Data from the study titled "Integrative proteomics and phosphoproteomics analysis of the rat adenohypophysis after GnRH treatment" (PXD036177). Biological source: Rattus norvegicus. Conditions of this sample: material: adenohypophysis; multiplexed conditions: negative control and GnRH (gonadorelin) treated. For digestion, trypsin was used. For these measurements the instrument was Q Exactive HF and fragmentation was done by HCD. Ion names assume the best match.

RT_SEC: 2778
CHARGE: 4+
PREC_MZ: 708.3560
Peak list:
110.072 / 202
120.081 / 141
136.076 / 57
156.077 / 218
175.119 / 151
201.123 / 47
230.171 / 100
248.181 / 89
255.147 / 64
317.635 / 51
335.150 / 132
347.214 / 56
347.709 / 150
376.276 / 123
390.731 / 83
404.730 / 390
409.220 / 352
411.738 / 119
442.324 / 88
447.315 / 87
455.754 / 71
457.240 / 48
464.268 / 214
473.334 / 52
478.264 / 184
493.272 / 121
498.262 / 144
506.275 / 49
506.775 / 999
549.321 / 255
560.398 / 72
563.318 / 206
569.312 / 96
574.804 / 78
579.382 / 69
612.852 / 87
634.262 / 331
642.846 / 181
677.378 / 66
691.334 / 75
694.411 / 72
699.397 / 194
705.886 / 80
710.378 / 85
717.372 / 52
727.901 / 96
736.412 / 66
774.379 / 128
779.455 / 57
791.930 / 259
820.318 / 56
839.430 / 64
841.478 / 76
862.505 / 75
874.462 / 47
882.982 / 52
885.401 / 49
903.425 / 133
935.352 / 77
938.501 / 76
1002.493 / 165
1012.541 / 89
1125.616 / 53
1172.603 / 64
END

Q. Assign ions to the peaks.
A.
  175.119 y1
  335.150 y2
  634.262 y5
  317.635 y5^2+
  935.352 y8
  569.312 b5^2+
  642.846 b6^2+
  727.901 b8^2+
  791.930 b9^2+
  882.982 b11-H2O^2+
  120.081 imm. F
  230.171 intact tag

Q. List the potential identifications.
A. {"[+229.1629]-K[+229.1629]FC[+57.0215]DQFLGQVTLDADPSDC[+57.0215]R": 0.99}

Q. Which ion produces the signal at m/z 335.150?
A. m/z 335.150 is due to y2, that is, the last 2 residues (CR), charge 1+.

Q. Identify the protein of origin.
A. Calpain-6 (Capn6, O88501), residues 587 to 606.